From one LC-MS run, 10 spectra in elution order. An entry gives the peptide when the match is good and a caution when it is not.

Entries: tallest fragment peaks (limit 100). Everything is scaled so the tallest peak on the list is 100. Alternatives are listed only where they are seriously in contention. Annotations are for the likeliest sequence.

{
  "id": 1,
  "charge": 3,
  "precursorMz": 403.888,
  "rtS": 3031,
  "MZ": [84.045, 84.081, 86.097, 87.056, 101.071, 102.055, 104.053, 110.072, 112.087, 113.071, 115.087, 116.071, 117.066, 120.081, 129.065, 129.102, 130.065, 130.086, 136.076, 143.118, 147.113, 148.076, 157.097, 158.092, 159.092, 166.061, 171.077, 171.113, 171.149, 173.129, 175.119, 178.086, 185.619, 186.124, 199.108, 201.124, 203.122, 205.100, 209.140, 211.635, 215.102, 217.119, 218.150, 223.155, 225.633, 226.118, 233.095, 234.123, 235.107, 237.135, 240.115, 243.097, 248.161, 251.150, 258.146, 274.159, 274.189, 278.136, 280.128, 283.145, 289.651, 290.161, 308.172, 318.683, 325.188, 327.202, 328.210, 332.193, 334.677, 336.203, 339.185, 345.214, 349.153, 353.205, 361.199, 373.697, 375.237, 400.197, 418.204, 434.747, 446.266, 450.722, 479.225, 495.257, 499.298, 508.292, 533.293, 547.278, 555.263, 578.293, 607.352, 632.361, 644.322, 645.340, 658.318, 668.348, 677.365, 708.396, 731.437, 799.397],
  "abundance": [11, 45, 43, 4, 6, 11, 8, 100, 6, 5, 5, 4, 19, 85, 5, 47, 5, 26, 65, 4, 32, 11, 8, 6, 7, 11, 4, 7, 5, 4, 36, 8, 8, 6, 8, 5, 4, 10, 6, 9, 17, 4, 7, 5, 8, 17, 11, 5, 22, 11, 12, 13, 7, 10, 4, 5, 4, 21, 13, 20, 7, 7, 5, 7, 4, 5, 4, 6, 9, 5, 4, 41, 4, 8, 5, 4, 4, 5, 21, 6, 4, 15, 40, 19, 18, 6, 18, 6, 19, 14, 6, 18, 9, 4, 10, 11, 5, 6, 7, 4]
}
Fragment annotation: 147.113 [y1 +K], 248.161 [y2 +T], 345.214 [y3 +P], 446.266 [y4 +T], 533.293 [y5 +S], 632.361 [y6 +V], 731.437 [y7 +V], 434.747 [y8²⁺ +H], 243.097 [b2 +[Delta:H(2)C(2)]-SE], 479.225 [b4 +VH], 240.115 [b4²⁺], 578.293 [b5 +V], 289.651 [b5²⁺], 677.365 [b6 +V], 339.185 [b6²⁺], 129.102 [y1-H2O], 130.086 [y1-NH3], 116.071 [y2-NH3²⁺], 327.202 [y3-H2O], 258.146 [y5-H2O²⁺], 308.172 [y6-NH3²⁺], 373.697 [b7-H2O²⁺], 215.102 [a2], 336.203 [int. VHV], 84.045 [immonium E-H2O], 84.081 [immonium K-NH3], 102.055 [immonium E], 110.072 [immonium H]
Candidate sequences:
1. [Delta:H(2)C(2)]-SEVHVVSTPTK: 80%

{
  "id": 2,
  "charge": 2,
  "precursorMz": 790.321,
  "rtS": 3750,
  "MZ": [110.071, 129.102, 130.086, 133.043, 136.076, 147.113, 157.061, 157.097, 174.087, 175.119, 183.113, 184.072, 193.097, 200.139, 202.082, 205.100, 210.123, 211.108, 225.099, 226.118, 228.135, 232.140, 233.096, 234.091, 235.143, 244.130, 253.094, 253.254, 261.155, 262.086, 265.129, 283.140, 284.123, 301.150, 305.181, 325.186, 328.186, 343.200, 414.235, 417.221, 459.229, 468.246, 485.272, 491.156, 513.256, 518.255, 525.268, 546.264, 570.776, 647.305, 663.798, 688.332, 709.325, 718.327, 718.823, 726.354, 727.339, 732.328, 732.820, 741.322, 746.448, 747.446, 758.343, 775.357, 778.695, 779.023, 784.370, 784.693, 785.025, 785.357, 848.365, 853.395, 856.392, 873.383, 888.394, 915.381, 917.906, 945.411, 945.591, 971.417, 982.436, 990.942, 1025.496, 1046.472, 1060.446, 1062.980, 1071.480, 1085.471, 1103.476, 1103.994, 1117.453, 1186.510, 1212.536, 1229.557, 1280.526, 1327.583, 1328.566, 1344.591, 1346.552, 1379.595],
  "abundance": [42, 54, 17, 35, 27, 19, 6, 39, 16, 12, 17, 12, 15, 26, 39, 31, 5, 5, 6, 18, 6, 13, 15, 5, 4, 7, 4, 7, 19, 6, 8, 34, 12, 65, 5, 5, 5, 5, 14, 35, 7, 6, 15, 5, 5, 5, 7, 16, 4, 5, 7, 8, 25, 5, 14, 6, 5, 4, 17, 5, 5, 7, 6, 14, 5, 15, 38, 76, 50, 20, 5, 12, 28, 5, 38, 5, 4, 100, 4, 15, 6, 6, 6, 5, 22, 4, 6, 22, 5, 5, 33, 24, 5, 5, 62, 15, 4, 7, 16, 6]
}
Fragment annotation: 175.119 [y1 +R], 232.140 [y2 +G], 417.221 [y4 +GQ], 546.264 [y5 +E], 709.325 [y6 +Y], 856.392 [y7 +F], 971.417 [y8 +D], 1085.471 [y9 +N], 1186.510 [y10 +T], 1346.552 [y11 +C[Carbamidomethyl]], 233.096 [b2 +TM], 205.100 [a2], 133.043 [immonium C(cam)], 136.076 [immonium Y]
Candidate sequences:
1. TMC[Carbamidomethyl]TNDFYEGQGR selected as M+1: 99%

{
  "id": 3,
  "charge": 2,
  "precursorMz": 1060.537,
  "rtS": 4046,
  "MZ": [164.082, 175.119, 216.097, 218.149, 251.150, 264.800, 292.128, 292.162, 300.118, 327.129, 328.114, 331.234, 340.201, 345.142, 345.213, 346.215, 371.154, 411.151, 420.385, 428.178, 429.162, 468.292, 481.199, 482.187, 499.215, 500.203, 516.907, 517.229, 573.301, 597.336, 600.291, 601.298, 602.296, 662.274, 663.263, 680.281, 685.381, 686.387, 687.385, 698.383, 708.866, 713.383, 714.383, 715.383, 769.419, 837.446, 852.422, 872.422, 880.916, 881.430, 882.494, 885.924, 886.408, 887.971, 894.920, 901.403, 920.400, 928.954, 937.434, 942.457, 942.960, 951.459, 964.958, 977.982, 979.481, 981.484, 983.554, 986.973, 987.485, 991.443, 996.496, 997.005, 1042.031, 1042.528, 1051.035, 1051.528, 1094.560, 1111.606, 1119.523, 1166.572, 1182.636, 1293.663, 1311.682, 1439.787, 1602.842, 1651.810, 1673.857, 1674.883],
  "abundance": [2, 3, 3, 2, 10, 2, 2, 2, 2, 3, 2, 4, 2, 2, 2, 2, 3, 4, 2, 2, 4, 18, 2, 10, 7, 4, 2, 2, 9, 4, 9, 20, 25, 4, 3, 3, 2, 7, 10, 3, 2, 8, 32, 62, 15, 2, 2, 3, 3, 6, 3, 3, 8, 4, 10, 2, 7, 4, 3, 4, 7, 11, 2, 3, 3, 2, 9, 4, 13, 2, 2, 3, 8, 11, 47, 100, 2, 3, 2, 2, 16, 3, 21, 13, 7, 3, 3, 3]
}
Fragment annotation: 218.149 [y2 +AK], 331.234 [y3 +L], 468.292 [y4 +H], 597.336 [y5 +E], 698.383 [y6 +T], 769.419 [y7 +A], 882.494 [y8 +I], 983.554 [y9 +T], 1111.606 [y10 +Q], 1182.636 [y11 +A], 1311.682 [y12 +E], 1439.787 [y13 +K], 1602.842 [y14 +Y], 1673.857 [y15 +A], 837.446 [y15²⁺], 887.971 [y16²⁺ +T], 216.097 [b2 +QS], 345.142 [b3 +E], 517.229 [b5 +TA], 680.281 [b6 +Y], 937.434 [b8 +KE], 1651.810 [b15], 894.920 [b16²⁺ +H], 951.459 [b17²⁺ +L], 986.973 [b18²⁺ +A], 1293.663 [y12-H2O], 987.485 [y18-NH3²⁺], 327.129 [b3-H2O], 328.114 [b3-NH3], 428.178 [b4-H2O], 429.162 [b4-NH3], 499.215 [b5-H2O], 500.203 [b5-NH3], 662.274 [b6-H2O], 663.263 [b6-NH3], 920.400 [b8-NH3], 991.443 [b9-NH3], 885.924 [b16-H2O²⁺], 886.408 [b16-NH3²⁺], 942.457 [b17-H2O²⁺], 942.960 [b17-NH3²⁺], 977.982 [b18-H2O²⁺], 1051.035 [precursor-H2O²⁺], 1051.528 [precursor-NH3²⁺], 251.150 [int. HL], 292.162 [int. YK]
Candidate sequences:
1. QSETAYKEAQTIATEHLAK selected as M+1: 99%

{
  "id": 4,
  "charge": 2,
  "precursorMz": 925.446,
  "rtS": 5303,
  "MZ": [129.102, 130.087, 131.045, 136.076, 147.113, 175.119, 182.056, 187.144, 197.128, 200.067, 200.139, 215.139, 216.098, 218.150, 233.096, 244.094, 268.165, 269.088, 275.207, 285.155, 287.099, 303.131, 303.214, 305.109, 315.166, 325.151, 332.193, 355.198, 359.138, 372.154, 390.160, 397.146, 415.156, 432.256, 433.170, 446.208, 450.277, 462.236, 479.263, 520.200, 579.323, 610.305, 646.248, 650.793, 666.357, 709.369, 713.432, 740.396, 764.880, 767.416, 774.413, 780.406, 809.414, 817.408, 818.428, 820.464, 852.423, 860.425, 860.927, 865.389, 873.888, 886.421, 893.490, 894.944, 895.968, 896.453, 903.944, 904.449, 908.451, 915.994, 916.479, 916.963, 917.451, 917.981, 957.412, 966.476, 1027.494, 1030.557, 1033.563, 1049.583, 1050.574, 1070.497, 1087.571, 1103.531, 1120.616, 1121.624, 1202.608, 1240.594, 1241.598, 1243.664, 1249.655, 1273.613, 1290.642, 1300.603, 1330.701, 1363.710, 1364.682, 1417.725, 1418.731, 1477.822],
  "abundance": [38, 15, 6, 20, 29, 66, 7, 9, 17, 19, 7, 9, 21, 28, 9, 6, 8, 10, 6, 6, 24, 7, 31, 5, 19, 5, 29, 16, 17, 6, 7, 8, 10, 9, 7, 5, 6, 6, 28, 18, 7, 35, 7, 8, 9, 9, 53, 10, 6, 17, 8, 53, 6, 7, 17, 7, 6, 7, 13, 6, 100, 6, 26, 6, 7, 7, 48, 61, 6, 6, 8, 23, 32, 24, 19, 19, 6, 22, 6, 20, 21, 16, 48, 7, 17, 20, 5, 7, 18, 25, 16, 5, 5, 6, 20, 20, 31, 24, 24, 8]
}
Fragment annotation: 147.113 [y1 +K], 218.150 [y2 +A], 332.193 [y3 +N], 479.263 [y4 +F], 610.305 [y5 +M], 780.406 [y7 +GI], 893.490 [y8 +L], 1030.557 [y9 +H], 1087.571 [y10 +G], 1243.664 [y12 +GV], 1330.701 [y13 +S], 1417.725 [y14 +S], 709.369 [y14²⁺], 860.425 [y17²⁺ +SSQ], 131.045 [b1 +[Carbamyl]-S], 305.109 [b3 +SS], 433.170 [b4 +Q], 520.200 [b5 +S], 957.412 [b10], 1070.497 [b11 +L], 1240.594 [b13 +GI], 129.102 [y1-H2O], 130.087 [y1-NH3], 200.139 [y2-H2O], 315.166 [y3-NH3], 462.236 [y4-NH3], 764.880 [y15-NH3²⁺], 200.067 [b2-H2O], 287.099 [b3-H2O], 415.156 [b4-H2O], 646.248 [b7-H2O], 303.131 [int. SSQ], 390.160 [int. SSQS], 860.927 [y17²⁺ M+1], 1418.731 [y14 M+1]
Candidate sequences:
1. [Carbamyl]-SSSQSSGVGHLGIMFNAK: 90%

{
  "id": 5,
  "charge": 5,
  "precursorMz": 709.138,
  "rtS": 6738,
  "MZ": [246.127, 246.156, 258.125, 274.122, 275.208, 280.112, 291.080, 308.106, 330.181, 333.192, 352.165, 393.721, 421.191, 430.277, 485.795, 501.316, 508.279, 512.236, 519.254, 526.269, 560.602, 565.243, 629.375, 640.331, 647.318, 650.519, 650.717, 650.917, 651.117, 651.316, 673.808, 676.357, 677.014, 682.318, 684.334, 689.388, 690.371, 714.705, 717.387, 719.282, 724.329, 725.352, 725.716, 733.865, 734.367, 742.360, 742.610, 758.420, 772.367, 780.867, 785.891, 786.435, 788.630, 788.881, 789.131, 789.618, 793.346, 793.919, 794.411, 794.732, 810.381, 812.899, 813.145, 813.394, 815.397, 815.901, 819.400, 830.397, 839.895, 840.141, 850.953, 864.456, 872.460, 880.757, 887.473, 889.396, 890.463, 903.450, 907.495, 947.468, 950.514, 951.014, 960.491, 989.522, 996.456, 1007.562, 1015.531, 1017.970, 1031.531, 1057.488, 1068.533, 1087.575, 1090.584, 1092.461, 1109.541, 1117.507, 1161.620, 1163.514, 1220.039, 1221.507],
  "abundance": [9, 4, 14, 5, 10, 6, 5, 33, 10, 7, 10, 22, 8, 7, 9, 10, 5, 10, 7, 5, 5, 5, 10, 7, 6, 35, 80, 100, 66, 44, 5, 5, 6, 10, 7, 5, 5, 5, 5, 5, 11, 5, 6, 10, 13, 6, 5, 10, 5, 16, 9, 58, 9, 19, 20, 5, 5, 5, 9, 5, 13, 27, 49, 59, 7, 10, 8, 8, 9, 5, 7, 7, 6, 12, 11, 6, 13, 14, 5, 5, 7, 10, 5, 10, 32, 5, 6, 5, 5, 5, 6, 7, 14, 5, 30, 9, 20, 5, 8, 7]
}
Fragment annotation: 275.208 [y2 +KK], 689.388 [y6], 786.435 [y7 +P], 393.721 [y7²⁺], 1031.531 [y9 +NM], 903.450 [y16²⁺], 640.331 [y17³⁺ +L]
Candidate sequences:
1. AIADYLHQC[Carbamidomethyl]GFEDTLNAFKQDANMPGELDKK selected as M+2: 55%

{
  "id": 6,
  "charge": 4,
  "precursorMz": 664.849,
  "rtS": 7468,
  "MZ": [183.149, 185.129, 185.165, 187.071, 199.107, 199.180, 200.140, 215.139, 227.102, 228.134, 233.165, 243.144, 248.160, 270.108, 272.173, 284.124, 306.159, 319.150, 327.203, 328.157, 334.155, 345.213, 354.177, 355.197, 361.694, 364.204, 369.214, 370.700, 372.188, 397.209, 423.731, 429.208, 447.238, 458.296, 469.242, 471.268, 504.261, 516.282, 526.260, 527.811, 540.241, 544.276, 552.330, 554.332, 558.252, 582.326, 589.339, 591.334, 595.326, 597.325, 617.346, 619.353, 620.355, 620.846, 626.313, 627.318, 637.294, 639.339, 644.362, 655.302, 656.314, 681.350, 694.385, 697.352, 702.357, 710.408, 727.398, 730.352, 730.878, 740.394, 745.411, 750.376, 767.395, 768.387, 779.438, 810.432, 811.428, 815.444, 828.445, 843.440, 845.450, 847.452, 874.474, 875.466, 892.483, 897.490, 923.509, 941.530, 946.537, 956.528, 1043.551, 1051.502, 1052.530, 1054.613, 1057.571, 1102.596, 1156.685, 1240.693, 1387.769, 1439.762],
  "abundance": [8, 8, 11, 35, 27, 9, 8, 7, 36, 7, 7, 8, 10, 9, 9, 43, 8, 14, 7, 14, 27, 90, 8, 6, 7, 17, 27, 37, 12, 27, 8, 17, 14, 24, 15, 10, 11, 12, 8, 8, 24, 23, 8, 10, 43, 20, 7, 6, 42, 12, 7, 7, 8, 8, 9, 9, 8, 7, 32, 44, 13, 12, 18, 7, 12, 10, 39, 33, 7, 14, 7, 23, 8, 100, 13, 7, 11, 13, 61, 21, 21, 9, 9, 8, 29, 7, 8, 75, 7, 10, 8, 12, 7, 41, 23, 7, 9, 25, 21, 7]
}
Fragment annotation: -
Candidate sequences: no reliable match

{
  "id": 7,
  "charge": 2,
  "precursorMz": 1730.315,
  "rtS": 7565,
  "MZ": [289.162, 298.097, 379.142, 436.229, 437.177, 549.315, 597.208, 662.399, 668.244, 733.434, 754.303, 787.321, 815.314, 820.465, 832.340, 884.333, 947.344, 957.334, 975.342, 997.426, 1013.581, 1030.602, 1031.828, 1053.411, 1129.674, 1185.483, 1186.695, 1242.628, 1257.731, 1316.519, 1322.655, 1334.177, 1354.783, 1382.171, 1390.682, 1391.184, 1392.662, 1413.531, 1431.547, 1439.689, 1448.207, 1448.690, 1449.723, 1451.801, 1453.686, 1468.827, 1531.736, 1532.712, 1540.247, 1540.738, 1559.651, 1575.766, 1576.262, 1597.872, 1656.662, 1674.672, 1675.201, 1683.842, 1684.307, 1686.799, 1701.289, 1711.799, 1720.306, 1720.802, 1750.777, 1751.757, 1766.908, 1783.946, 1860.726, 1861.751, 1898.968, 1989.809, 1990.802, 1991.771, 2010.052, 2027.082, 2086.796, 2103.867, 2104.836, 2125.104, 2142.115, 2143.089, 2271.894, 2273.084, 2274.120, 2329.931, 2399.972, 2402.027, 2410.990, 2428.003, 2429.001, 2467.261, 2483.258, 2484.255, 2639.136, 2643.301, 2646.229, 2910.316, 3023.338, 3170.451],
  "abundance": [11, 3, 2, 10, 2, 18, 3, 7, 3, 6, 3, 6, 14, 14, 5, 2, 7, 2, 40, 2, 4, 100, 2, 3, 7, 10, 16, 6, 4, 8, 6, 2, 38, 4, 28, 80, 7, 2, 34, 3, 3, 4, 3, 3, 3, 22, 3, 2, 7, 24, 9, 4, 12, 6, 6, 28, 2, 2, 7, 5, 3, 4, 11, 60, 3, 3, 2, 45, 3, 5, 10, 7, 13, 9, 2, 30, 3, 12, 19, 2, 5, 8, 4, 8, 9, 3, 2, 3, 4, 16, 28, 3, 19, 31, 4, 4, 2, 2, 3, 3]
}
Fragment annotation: 289.162 [y3 +GGR], 436.229 [y4 +F], 549.315 [y5 +L], 662.399 [y6 +I], 733.434 [y7 +A], 820.465 [y8 +S], 1030.602 [y10 +PI], 1129.674 [y11 +V], 1186.695 [y12 +G], 1257.731 [y13 +A], 1354.783 [y14 +P], 1468.827 [y15 +N], 1597.872 [y16 +E], 1783.946 [y17 +W], 1898.968 [y18 +D], 2027.082 [y19 +K], 2142.115 [y20 +D], 2483.258 [y23 +PIM], 2643.301 [y24 +C[Carbamidomethyl]], 1390.682 [y25²⁺ +H], 1448.207 [y26²⁺ +D], 1540.247 [y28²⁺ +PS], 1575.766 [y29²⁺ +A], 379.142 [b3 +FC[Carbamidomethyl]A], 815.314 [b7], 975.342 [b8 +C[Carbamidomethyl]], 1185.483 [b10 +PI], 1316.519 [b11 +M], 1431.547 [b12 +D], 1559.651 [b13 +K], 1674.672 [b14 +D], 1860.726 [b15 +W], 1989.809 [b16 +E], 2271.894 [b19 +NPA], 2428.003 [b21 +GV], 1013.581 [y10-NH3], 1451.801 [y15-NH3], 1766.908 [y17-NH3], 2010.052 [y19-NH3], 1382.171 [y25-NH3²⁺], 1439.689 [y26-NH3²⁺], 1531.736 [y28-NH3²⁺], 957.334 [b8-H2O], 1413.531 [b12-H2O], 1656.662 [b14-H2O], 2086.796 [b17-NH3], 2410.990 [b21-NH3], 787.321 [a7], 947.344 [a8], 1720.306 [precursor-H2O²⁺], 1720.802 [precursor-NH3²⁺], 298.097 [int. HC[Carbamidomethyl]], 437.177 [int. PSDH], 597.208 [int. PSDHC[Carbamidomethyl]], 1391.184 [y25²⁺ M+1], 1540.738 [y28²⁺ M+1], 1576.262 [y29²⁺ M+1], 1990.802 [b16 M+1], 2429.001 [b21 M+1], 2484.255 [y23 M+1]
Candidate sequences:
1. FC[Carbamidomethyl]APSDHC[Carbamidomethyl]PIMDKDWENPAGVPISAILFGGR selected as M+2: 99%

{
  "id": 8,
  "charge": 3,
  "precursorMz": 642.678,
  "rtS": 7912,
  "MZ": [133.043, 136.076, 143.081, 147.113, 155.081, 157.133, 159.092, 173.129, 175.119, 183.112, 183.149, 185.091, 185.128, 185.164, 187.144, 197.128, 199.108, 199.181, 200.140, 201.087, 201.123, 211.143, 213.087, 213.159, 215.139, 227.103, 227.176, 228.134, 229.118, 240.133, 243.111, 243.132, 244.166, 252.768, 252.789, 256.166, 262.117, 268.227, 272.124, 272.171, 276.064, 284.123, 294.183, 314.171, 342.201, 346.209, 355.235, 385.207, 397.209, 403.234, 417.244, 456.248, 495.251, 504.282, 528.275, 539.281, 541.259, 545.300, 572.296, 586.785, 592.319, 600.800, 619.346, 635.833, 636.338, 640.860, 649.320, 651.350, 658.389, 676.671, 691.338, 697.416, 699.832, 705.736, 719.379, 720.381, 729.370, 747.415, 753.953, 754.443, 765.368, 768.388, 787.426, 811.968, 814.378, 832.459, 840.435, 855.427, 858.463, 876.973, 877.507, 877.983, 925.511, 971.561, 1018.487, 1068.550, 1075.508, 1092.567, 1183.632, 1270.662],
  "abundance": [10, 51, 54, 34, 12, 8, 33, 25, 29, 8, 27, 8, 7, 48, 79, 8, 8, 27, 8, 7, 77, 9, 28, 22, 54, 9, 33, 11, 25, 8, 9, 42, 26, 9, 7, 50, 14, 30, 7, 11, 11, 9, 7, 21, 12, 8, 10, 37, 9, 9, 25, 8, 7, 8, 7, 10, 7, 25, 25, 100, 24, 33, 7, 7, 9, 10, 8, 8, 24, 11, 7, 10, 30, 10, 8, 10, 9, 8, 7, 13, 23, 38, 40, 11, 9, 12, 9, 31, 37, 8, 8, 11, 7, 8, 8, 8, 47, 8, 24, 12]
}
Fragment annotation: 147.113 [y1 +K], 346.209 [y3 +AQ], 417.244 [y4 +A], 545.300 [y5 +Q], 658.389 [y6 +L], 787.426 [y7 +E], 858.463 [y8 +A], 971.561 [y9 +L], 1183.632 [y11 +PD], 592.319 [y11²⁺], 1270.662 [y12 +S], 635.833 [y12²⁺], 143.081 [b1 +[Carbamyl]-V], 256.166 [b2 +L], 385.207 [b3 +E], 456.248 [b4 +A], 840.435 [b8], 1068.550 [b10 +DL], 528.275 [y5-NH3], 539.281 [b5-H2O], 314.171 [int. LEA], 397.209 [int. PDLA], 636.338 [y12²⁺ M+1]
Candidate sequences:
1. [Carbamyl]-VLEATVSPDLAELQAAQK: 90%

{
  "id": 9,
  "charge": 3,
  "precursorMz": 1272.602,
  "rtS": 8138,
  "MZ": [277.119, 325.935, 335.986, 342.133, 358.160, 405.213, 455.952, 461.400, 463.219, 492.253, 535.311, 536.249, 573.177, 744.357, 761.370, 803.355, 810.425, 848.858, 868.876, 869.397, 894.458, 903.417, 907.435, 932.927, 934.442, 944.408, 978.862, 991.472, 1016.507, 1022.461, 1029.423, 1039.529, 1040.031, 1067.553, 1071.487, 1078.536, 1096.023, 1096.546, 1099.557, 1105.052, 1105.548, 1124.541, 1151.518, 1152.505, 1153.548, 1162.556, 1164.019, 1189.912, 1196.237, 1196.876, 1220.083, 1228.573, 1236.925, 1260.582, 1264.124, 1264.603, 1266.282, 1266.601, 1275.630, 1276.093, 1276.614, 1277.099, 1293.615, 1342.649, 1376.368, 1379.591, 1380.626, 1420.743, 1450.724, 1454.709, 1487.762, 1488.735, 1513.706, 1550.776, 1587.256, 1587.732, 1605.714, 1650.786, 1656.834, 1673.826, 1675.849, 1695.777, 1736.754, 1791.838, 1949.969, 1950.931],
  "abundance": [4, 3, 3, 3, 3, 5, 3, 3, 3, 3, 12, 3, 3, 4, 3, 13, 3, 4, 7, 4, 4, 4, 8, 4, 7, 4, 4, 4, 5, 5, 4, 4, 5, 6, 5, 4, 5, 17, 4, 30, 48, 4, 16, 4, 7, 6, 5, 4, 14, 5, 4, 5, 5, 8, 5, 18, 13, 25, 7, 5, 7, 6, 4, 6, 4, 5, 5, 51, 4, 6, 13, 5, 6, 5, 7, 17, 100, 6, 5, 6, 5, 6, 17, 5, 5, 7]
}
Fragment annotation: 535.311 [y5], 907.435 [y8 +ENE], 1022.461 [y9 +D], 1151.518 [y10 +E], 1264.603 [y11 +I], 1379.591 [y12 +D], 1605.714 [y14 +PE], 803.355 [y14²⁺], 1736.754 [y15 +M], 868.876 [y15²⁺], 932.927 [y16²⁺ +K], 1164.019 [y20²⁺], 1228.573 [y21²⁺ +E], 358.160 [b3 +LDE], 903.417 [b8], 1016.507 [b9 +I], 1487.762 [b13], 1673.826 [b15 +SV], 1949.969 [b17 +FE], 1039.529 [b18²⁺ +K], 1105.052 [b19²⁺ +M], 1275.630 [b22²⁺ +PED], 761.370 [y7-NH3], 1587.732 [y14-H2O], 1656.834 [b15-NH3], 1096.023 [b19-H2O²⁺], 1096.546 [b19-NH3²⁺], 1266.601 [b22-H2O²⁺], 1266.282 [precursor-NH3³⁺], 277.119 [int. FE], 342.133 [int. PED], 405.213 [int. FEK], 463.219 [int. ESVF], 1040.031 [b18²⁺ M+1], 1105.548 [b19²⁺ M+1]
Candidate sequences:
1. LDENGLFNIDKVESVFEKMPEDIEDENESTLSK selected as M+2: 75%
2. LDENGLFN[Deamidated]IDKVESVFEKMPEDIEDENESTLSK selected as M+1: 10%

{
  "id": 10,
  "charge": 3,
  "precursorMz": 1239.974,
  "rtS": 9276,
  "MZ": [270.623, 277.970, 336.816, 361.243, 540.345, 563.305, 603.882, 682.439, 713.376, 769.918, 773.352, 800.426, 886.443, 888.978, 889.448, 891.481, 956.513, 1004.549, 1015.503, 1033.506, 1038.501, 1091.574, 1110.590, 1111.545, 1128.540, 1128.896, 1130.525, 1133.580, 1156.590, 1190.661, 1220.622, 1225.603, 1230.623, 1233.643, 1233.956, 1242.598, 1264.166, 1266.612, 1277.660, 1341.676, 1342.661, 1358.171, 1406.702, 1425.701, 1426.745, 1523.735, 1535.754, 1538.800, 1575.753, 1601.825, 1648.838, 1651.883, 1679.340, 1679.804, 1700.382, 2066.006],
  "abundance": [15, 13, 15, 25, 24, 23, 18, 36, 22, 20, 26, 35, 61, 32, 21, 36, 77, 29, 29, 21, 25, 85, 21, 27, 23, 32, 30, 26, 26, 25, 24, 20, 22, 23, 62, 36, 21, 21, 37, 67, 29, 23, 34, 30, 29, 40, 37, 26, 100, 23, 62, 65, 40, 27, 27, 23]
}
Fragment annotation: 361.243 [y3 +LTK], 563.305 [y5 +SD], 891.481 [y8 +TNL], 1004.549 [y9 +I], 1190.661 [y10 +W], 1277.660 [y11 +S], 1406.702 [y12 +E], 1535.754 [y13 +E], 1648.838 [y14 +I], 888.978 [y15²⁺ +K], 2066.006 [y17 +C[Carbamidomethyl]E], 1033.506 [y17²⁺], 682.439 [b5], 956.513 [b7 +C[Carbamidomethyl]N], 1110.590 [b9 +PG], 713.376 [b12²⁺ +LSD], 1538.800 [b13 +L], 769.918 [b13²⁺], 1651.883 [b14 +I], 1091.574 [b18²⁺], 1220.622 [b20²⁺ +EE], 1679.340 [y29-NH3²⁺], 1233.643 [precursor-H2O³⁺], 1233.956 [precursor-NH3³⁺]
Candidate sequences:
1. RWLLLC[Carbamidomethyl]NPGLSDLIC[Carbamidomethyl]EKIEESWITNLSDLTK selected as M+1: 99%

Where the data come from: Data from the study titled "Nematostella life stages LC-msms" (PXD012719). The sample was taken from Nematostella vectensis. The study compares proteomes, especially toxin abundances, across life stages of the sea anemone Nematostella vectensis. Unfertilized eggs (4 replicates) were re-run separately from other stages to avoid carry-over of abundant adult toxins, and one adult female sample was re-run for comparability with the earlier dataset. Protein digestion was performed with trypsin. Instrument used: Q Exactive. Fragmentation used: HCD.